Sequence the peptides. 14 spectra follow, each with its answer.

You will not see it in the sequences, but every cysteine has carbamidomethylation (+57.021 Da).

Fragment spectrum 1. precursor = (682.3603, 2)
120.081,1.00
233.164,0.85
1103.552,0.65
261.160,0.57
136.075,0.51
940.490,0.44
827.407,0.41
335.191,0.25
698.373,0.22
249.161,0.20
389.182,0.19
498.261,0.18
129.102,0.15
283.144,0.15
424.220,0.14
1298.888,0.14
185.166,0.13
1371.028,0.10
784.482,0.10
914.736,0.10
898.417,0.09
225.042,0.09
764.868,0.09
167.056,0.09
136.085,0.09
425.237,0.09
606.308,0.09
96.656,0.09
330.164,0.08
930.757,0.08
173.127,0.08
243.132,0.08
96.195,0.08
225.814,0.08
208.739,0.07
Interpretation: LFYLESLYSTK
Match confidence: secure
Fragment assignments: immonium F at 120.081; y(1)-H2O at 129.102; immonium Y at 136.075; a(2) at 233.164; int. LE at 243.132; b(2) at 261.160; int. LES at 330.164; y(3) at 335.191; b(3) at 424.220; y(6) at 698.373; y(7) at 827.407; y(8) at 940.490; y(9) at 1103.552

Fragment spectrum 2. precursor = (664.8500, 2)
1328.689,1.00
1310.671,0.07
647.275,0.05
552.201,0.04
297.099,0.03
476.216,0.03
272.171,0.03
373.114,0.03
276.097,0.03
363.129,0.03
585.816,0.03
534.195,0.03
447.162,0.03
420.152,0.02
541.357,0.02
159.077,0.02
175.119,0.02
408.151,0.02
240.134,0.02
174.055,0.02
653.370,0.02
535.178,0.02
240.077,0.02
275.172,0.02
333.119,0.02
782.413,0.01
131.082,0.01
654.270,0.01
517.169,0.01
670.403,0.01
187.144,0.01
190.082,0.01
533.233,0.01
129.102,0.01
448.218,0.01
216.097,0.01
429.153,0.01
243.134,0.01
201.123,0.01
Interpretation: SAGSNLEELRPR
Match confidence: probable
Fragment assignments: a(2) at 131.082; b(2) at 159.077; y(1) at 175.119; b(3) at 216.097; y(2) at 272.171; y(4) at 541.357; y(10)++ at 585.816; y(5)-NH3 at 653.370; y(5) at 670.403; y(6)-NH3 at 782.413; p at 1328.689

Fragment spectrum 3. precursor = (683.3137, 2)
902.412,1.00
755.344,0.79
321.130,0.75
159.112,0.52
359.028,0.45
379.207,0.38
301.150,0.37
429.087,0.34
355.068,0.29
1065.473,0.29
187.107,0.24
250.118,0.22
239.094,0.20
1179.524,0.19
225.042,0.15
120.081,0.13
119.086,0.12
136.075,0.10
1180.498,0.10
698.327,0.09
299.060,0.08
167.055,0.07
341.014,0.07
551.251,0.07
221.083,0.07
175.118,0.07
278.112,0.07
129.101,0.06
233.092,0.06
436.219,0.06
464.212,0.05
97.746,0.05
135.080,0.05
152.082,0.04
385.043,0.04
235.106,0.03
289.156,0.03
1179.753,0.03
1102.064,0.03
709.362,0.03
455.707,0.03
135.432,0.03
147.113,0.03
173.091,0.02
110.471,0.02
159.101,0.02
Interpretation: SVNYFGFGDGFR
Match confidence: secure
Fragment assignments: immonium F at 120.081; immonium Y at 136.075; a(2) at 159.112; y(1) at 175.118; b(2) at 187.107; int. NY-CO at 250.118; int. NY at 278.112; b(3) at 301.150; y(3) at 379.207; a(4) at 436.219; b(4) at 464.212; y(5) at 551.251; y(6) at 698.327; y(7) at 755.344; y(8) at 902.412; y(9) at 1065.473; y(10) at 1179.524

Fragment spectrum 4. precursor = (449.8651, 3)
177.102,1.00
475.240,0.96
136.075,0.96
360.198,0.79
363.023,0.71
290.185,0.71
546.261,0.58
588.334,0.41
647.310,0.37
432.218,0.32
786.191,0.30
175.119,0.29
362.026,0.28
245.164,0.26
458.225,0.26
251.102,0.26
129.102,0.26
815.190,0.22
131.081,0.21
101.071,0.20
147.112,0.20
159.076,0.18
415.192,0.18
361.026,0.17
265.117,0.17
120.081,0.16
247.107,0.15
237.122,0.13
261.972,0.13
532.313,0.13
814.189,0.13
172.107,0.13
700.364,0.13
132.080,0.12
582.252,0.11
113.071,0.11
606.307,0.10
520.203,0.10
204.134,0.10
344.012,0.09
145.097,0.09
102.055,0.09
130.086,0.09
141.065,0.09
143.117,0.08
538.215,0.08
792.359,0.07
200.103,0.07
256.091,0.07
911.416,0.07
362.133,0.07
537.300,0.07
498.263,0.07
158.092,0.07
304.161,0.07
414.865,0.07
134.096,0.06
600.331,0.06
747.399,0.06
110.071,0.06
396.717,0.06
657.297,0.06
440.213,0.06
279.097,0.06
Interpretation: GTDYTYTADGQR
Match confidence: secure
Fragment assignments: immonium Q at 101.071; a(2) at 131.081; immonium Y at 136.075; b(2)-H2O at 141.065; y(1)-NH3 at 158.092; b(2) at 159.076; y(1) at 175.119; b(3)-H2O at 256.091; y(3) at 360.198; b(5)-H2O at 520.203; b(5) at 538.215; y(5) at 546.261; y(6) at 647.310; y(7)-H2O at 792.359; y(8) at 911.416

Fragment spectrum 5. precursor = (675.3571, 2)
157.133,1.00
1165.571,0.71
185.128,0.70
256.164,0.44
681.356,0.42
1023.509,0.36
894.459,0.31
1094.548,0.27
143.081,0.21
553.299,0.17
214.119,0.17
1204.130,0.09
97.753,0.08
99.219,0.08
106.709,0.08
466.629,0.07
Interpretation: AIAAENVQTASFK
Match confidence: secure
Fragment assignments: int. AA at 143.081; a(2) at 157.133; b(2) at 185.128; int. NV at 214.119; b(3) at 256.164; y(5) at 553.299; y(6) at 681.356; y(8) at 894.459; y(9) at 1023.509; y(10) at 1094.548; y(11) at 1165.571

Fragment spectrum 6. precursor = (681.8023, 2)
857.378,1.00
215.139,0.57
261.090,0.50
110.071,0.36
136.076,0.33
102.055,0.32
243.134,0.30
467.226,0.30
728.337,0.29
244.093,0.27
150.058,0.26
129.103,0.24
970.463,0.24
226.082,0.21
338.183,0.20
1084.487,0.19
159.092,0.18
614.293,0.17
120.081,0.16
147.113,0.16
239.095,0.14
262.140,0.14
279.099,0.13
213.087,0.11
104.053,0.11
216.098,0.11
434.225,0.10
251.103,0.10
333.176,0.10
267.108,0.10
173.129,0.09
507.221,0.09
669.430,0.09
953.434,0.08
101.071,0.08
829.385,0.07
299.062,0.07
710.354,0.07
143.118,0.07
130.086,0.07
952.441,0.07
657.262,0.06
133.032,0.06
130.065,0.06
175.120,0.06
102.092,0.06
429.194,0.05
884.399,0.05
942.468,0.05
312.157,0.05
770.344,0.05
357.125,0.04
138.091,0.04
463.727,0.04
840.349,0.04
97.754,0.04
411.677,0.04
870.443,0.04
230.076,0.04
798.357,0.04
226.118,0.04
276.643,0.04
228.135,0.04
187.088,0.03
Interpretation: SLHEFNELNEM
Match confidence: secure
Fragment assignments: immonium E at 102.055; immonium M at 104.053; immonium H at 110.071; immonium F at 120.081; y(1) at 150.058; a(2) at 173.129; int. EL-CO at 215.139; int. NE-CO at 216.098; int. NE-H2O at 226.082; int. LN at 228.135; int. EL at 243.134; int. NE at 244.093; y(2)-H2O at 261.090; int. HE at 267.108; y(2) at 279.099; b(3) at 338.183; b(7)++ at 429.194; b(4) at 467.226; b(5) at 614.293; b(6) at 728.337; a(7) at 829.385; b(7)-NH3 at 840.349; b(7) at 857.378; a(8) at 942.468; b(8)-H2O at 952.441; b(8)-NH3 at 953.434; b(8) at 970.463

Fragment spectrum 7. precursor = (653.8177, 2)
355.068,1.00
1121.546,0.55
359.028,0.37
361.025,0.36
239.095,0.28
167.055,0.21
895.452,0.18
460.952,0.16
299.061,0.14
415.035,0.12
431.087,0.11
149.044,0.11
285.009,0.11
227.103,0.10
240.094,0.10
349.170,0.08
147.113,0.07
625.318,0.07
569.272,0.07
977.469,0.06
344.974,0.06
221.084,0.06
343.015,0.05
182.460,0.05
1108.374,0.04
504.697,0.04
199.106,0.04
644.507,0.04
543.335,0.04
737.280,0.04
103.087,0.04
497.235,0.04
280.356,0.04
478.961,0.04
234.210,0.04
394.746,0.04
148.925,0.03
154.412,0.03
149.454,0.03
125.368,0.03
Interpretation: ANPEAAQYISDK
Match confidence: probable
Fragment assignments: y(1) at 147.113; y(3) at 349.170; y(5) at 625.318; y(8) at 895.452; y(10) at 1121.546

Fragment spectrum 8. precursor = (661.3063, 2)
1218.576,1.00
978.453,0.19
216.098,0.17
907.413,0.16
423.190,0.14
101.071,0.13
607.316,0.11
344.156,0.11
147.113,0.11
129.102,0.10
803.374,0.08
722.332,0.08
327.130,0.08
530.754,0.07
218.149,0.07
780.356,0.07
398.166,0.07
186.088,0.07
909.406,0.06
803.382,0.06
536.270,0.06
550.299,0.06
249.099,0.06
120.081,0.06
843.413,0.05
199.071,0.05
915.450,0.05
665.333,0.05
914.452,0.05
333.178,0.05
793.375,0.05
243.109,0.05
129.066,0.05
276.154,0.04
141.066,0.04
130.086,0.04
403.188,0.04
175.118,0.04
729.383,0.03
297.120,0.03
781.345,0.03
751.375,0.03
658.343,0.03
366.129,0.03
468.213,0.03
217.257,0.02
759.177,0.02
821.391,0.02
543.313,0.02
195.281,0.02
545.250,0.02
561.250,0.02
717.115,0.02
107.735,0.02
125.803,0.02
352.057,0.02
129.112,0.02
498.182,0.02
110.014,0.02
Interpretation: TNQANADALM[+15.9949]EK
Match confidence: secure
Fragment assignments: immonium Q at 101.071; y(1)-H2O at 129.102; y(1)-NH3 at 130.086; y(1) at 147.113; b(2)-NH3 at 199.071; b(2) at 216.098; y(2) at 276.154; b(3)-NH3 at 327.130; b(3) at 344.156; b(4)-NH3 at 398.166; y(3) at 423.190; y(4) at 536.270; y(5)-CH4SO at 543.313; y(10)-NH3++ at 545.250; y(5) at 607.316; y(6)-CH4SO at 658.343; y(6) at 722.332; y(7) at 793.375; y(8)-CH4SO at 843.413; y(8) at 907.413; y(9)-CH4SO at 914.452; y(9)-CH4SO isotope at 915.450; y(9) at 978.453

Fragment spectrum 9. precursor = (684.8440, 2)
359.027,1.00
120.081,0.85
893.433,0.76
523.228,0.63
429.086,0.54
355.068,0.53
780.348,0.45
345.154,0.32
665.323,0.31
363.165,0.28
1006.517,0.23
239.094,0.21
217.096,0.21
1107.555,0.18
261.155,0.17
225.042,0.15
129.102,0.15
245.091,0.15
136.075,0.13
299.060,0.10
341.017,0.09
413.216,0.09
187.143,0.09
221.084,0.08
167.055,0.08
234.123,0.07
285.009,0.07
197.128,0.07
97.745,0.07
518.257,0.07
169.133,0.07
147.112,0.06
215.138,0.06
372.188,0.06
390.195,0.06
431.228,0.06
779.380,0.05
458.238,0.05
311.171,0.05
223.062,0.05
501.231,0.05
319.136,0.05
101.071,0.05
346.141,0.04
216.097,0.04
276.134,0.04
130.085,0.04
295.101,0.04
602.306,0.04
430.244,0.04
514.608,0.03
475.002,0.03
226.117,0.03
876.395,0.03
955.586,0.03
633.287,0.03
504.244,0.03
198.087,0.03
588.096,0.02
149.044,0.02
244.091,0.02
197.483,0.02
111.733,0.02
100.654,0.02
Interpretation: FNTILDFQENK
Match confidence: secure
Fragment assignments: immonium Q at 101.071; immonium F at 120.081; y(1)-H2O at 129.102; y(1)-NH3 at 130.085; y(1) at 147.112; int. TI-CO at 187.143; int. TI-H2O at 197.128; int. NT-H2O at 198.087; int. TI at 215.138; int. NT at 216.097; a(2) at 234.123; int. EN at 244.091; b(2)-NH3 at 245.091; y(2) at 261.155; int. FQ at 276.134; b(3)-H2O at 345.154; b(3)-NH3 at 346.141; b(3) at 363.165; y(3)-H2O at 372.188; y(3) at 390.195; b(4)-H2O at 458.238; y(4)-NH3 at 501.231; int. LDFQ at 504.244; y(4) at 518.257; y(10)-H2O++ at 602.306; y(5) at 665.323; y(6) at 780.348; y(7) at 893.433; y(8) at 1006.517; y(9) at 1107.555

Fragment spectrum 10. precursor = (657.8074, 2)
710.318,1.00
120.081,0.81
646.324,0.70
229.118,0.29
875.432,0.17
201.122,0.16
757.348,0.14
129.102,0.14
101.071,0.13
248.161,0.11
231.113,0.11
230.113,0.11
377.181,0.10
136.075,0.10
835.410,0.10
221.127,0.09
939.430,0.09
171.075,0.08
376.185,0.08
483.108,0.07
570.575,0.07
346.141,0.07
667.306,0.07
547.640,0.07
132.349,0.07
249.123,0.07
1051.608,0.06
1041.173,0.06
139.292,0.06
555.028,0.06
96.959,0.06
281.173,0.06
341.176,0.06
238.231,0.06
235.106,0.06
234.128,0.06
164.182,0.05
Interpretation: IDFTQPM[+15.9949]AM[+15.9949]TK
Match confidence: probable
Fragment assignments: immonium Q at 101.071; immonium F at 120.081; y(1)-H2O at 129.102; a(2) at 201.122; int. FT-CO at 221.127; b(2) at 229.118; int. TQ at 230.113; int. FT-H2O at 231.113; y(2) at 248.161; int. FT at 249.123; b(3) at 376.185; y(3)-H2O at 377.181; y(6)-CH4SO at 646.324; y(6) at 710.318; y(8)-CH4SO at 875.432; y(8) at 939.430

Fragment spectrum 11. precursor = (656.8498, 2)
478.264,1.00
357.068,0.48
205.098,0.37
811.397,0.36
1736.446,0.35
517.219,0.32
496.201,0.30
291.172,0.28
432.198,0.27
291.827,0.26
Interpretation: GFIALAFDPSFK
Match confidence: probable
Fragment assignments: b(2) at 205.098; y(4) at 478.264; y(7) at 811.397

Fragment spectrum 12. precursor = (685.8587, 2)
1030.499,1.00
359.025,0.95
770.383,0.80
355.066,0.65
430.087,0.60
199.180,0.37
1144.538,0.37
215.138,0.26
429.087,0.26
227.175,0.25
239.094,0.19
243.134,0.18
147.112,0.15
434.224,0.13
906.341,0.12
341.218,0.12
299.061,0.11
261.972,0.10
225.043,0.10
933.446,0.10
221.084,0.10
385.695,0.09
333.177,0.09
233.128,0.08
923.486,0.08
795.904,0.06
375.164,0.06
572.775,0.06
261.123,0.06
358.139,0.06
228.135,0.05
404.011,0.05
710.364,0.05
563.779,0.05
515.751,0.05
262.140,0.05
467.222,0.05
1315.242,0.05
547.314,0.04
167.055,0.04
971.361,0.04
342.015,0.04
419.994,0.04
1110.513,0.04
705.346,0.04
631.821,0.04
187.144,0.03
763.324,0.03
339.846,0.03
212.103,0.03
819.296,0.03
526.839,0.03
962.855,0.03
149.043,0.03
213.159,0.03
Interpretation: LINPYPYTFSR
Match confidence: probable
Fragment assignments: a(2) at 199.180; b(2) at 227.175; b(3) at 341.218; int. NPY at 375.164; y(6)++ at 385.695; y(7)++ at 467.222; y(8)++ at 515.751; y(9)++ at 572.775; y(6) at 770.383; y(7) at 933.446; y(8) at 1030.499; y(9) at 1144.538

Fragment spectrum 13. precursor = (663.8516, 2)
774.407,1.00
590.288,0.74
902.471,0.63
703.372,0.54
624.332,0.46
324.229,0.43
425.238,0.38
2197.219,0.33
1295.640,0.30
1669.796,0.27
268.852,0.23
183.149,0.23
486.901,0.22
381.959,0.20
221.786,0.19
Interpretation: [-17.0265]-QSILQALAEQSR
Match confidence: probable
Fragment assignments: b(4) at 425.238; y(5) at 590.288; b(6) at 624.332; y(6) at 703.372; y(7) at 774.407; y(8) at 902.471

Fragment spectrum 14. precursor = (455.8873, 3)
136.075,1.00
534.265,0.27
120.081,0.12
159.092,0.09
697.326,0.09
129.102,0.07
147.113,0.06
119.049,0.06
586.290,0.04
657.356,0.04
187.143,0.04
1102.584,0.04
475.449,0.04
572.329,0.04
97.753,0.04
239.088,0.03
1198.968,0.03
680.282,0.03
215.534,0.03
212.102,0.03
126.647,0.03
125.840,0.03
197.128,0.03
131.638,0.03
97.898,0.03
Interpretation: LTAGYYYSNWK
Match confidence: probable
Fragment assignments: y(1)-H2O at 129.102; immonium Y at 136.075; y(1) at 147.113; immonium W at 159.092; a(2) at 187.143; b(2)-H2O at 197.128; y(4) at 534.265; y(5) at 697.326

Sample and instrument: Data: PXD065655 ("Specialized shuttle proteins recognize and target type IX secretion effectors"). Species sampled: Flavobacterium johnsoniae. The digesting enzyme was trypsin. Spectra were acquired on Q Exactive Plus. Multiply charged fragments may be listed at their singly charged m/z, since the data were charge-deconvoluted.